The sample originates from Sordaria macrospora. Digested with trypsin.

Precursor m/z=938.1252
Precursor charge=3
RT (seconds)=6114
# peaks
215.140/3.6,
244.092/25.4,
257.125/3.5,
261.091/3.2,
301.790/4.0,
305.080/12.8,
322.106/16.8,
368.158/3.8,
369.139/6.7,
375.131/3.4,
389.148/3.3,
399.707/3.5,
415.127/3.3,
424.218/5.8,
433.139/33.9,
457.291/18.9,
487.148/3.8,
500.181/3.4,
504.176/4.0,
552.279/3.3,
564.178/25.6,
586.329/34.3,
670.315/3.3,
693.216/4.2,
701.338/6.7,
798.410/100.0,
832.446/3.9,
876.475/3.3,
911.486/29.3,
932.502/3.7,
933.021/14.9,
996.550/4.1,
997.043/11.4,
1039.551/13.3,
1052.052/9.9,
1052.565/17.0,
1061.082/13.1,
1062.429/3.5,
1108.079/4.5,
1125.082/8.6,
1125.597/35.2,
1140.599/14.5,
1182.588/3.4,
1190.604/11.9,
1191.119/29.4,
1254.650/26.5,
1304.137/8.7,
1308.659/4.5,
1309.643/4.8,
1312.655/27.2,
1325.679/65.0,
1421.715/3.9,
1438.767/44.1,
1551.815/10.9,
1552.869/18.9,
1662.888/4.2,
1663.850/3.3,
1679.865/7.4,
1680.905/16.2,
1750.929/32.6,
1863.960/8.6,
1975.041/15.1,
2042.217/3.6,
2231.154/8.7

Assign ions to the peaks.
457.291 is y(4), 586.329 is y(5) +E, 798.410 is y(7) +PD, 399.707 is y(7)^2, 911.486 is y(8) +L, 1039.551 is y(9) +Q, 1140.599 is y(10) +T, 1254.650 is y(11) +N, 1325.679 is y(12) +A, 1438.767 is y(13) +L, 1750.929 is y(16) +AQL, 932.502 is y(17)^2 +L, 996.550 is y(18)^2 +Q, 1125.082 is y(20)^2 +EQ, 1190.604 is y(21)^2 +M, 305.080 is b(2) +[+42.0106]-M[+15.9949]D, 433.139 is b(3) +Q, 564.178 is b(4) +M, 693.216 is b(5) +E, 1062.429 is b(8) +QQL, 1308.659 is y(12)-17, 1421.715 is y(13)-17, 1662.888 is y(15)-17, 1975.041 is y(18)-17, 1052.052 is y(19)-17^2, 2231.154 is y(20)-18, 369.139 is b(3)-64, 415.127 is b(3)-18, 500.181 is b(4)-64, 244.092 is int(DQ), 257.125 is int(QQ), 261.091 is int(ME), 375.131 is int(DQM), 389.148 is int(QME), 504.176 is int(DQME)

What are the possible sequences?
[+42.0106]-M[+15.9949]DQMEQQLAQLLANTQLPDEGPRK
Confidence in the match: 0.99
Lower-ranked matches: none